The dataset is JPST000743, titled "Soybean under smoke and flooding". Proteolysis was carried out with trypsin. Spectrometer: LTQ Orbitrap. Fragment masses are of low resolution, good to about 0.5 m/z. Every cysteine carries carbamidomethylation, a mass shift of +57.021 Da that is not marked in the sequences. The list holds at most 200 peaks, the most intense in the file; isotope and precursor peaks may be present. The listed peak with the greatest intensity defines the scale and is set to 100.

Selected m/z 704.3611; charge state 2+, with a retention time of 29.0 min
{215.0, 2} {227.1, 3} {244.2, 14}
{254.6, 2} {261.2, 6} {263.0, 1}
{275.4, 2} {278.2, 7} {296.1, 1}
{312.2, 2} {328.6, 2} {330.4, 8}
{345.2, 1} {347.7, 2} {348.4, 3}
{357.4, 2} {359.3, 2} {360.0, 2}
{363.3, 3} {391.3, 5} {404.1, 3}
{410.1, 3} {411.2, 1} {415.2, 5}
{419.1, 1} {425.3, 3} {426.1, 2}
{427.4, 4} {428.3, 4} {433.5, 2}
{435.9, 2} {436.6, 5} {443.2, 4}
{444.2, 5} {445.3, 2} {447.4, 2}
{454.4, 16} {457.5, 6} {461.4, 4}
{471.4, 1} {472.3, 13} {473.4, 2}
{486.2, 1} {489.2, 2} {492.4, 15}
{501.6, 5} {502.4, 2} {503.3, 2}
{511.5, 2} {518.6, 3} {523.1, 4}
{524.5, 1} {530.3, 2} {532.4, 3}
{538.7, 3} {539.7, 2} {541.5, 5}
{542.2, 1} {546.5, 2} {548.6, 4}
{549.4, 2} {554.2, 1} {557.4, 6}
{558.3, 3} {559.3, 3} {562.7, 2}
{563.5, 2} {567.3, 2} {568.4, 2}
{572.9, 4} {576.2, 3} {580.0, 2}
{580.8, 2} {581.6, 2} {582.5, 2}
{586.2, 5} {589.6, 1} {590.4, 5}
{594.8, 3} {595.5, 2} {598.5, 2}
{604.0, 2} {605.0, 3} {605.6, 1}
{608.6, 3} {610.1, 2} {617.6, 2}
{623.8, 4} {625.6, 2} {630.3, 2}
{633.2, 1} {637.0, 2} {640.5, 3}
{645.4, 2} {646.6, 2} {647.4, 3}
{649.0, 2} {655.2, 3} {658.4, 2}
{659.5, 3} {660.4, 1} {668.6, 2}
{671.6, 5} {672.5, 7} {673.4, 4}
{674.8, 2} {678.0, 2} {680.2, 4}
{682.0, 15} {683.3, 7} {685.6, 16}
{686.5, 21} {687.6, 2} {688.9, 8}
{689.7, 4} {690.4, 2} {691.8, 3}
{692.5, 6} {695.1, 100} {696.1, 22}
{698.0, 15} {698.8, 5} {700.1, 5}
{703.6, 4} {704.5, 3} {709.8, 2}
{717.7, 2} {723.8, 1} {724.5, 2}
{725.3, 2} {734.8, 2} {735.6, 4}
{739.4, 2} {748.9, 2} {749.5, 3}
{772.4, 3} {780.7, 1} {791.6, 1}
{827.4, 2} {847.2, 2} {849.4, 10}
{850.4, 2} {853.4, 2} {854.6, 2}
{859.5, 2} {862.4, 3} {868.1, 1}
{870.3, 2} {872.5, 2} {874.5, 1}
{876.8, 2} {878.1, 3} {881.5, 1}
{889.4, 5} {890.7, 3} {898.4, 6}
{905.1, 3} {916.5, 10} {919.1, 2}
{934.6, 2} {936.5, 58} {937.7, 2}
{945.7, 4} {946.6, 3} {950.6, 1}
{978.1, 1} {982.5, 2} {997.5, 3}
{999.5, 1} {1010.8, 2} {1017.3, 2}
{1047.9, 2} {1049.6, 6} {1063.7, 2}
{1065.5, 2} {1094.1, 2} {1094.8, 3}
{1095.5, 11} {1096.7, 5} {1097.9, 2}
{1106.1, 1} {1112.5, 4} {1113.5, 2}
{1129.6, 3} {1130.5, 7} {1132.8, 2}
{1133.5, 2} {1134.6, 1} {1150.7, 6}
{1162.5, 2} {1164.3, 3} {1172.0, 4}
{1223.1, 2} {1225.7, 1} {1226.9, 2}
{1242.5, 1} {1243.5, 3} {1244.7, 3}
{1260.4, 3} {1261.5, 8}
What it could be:
1. GTVTISNDGATIMK, probability 99%
Molecular formula: C58H102N16O22S
Calculated mass: 1406.7075 Da
Mass error: +0.1 ppm
Cleavages seen: 7 of 13
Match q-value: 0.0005
Observed mass: 1406.708 Da
What each peak is:
| m/z | ion |
|---|---|
| 261.2 | y2-NH3 |
| 278.2 | y2 |
| 359.3 | b4 |
| 391.3 | y3 |
| 454.4 | b5-H2O |
| 472.3 | b5 |
| 473.4 | b5 isotope |
| 492.4 | y4 |
| 541.5 | b6-H2O |
| 695.1 | precursor-H2O²⁺ |
| 849.4 | y8 |
| 850.4 | y8 isotope |
| 916.5 | b10 |
| 936.5 | y9 |
| 937.7 | y9 isotope |
| 1049.6 | y10 |
| 1261.5 | b13 |